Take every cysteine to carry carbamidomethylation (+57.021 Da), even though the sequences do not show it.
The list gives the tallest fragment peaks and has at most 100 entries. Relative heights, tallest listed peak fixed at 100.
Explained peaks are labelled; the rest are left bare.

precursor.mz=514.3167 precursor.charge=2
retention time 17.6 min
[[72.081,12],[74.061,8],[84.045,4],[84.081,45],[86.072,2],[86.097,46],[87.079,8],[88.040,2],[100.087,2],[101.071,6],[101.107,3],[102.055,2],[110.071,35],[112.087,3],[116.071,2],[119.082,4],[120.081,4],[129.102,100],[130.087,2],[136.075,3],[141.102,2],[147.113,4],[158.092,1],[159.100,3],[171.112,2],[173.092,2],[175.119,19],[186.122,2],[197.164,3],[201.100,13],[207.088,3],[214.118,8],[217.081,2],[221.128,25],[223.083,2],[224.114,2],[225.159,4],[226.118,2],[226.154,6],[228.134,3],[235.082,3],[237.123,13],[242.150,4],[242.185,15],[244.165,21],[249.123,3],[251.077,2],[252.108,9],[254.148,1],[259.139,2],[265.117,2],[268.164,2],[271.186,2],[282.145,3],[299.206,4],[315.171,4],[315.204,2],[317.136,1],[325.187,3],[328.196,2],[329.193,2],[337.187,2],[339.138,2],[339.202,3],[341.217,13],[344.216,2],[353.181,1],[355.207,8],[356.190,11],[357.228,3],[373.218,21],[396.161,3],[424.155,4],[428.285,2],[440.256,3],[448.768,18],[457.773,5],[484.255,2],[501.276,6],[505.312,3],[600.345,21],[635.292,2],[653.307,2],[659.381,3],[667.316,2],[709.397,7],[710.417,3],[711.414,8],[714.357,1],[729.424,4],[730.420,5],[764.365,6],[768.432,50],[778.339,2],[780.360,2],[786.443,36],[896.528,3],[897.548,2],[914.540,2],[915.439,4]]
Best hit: none found
Precursor neutral mass: 1026.619 Da

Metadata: Organism(s): Homo sapiens. PGAM1 immunoprecipitated from A549 cells, SDS-PAGE, in-gel reduction, alkylation and trypsin/chymotrypsin digestion; nano-LC C18 (Easy-nLC 1200) on Q Exactive, positive mode, data-dependent HCD, m/z 300-1800. Experimental condition: strain: A549; material: cells; extract: PGAM1 immunoprecipitate, in-gel digest. Digested with trypsin. The measurements used Q Exactive HF as the mass spectrometer and HCD for fragmentation.